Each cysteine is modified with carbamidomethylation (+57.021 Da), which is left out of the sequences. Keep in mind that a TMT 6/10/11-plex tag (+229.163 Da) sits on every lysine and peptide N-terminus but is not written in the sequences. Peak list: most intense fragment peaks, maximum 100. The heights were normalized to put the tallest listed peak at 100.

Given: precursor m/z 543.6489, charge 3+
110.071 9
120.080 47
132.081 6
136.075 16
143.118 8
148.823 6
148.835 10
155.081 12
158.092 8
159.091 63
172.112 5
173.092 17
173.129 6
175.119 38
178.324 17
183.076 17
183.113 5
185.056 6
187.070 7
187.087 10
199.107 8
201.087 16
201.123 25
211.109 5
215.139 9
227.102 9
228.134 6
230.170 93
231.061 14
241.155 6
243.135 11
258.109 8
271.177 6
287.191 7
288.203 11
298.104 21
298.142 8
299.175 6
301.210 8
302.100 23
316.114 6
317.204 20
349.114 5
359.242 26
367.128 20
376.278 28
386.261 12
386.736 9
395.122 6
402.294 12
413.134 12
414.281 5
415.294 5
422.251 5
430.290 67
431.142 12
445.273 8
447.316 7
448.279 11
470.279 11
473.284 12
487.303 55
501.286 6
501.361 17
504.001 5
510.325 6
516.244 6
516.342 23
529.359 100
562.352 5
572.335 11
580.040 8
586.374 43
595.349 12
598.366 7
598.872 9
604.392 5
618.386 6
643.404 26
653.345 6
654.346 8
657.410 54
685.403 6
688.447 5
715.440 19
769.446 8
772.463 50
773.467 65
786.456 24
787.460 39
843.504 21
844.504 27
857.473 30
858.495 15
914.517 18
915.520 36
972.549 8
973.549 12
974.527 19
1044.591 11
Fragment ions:
- 158.09: y1-NH3
- 159.09: W immonium
- 173.09: internal AE-CO
- 175.12: y1
- 183.08: internal AE-H2O
- 201.09: internal AE
- 228.13: internal VQ
- 230.17: tag ion
- 258.11: internal GAE
- 271.18: y2-NH3
- 288.20: y2
- 299.18: internal AVQ
- 317.20: b1
- 359.24: y3
- 402.29: a2
- 430.29: b2
- 470.28: y4-NH3
- 487.30: y4
- 501.36: a3
- 529.36: b3
- 586.37: y5
- 657.41: y6
- 715.44: b4
- 772.46: b5
- 786.46: y7
- 843.50: b6
- 857.47: y8
- 914.52: y9
- 972.55: b7
Match: SLVWGAEAVQALR [99%]
Chemical formula: C71[13C]4H122N19[15N]O20 | Calculated mass: 1627.9249 Da | Precursor mass error: -0.0 ppm | Explained intensity: 49% | Backbone bonds with an ion: 12 of 12 | Protein match: tRNA-splicing endonuclease subunit Sen34 (TSEN34, Q9BSV6) | Measured neutral mass: 1627.925 Da

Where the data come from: The specimen is from Homo sapiens. The sample: material: cultured cells. The protein sample was treated with trypsin for digestion. Note that the data were acquired on Orbitrap Fusion Lumos with HCD fragmentation.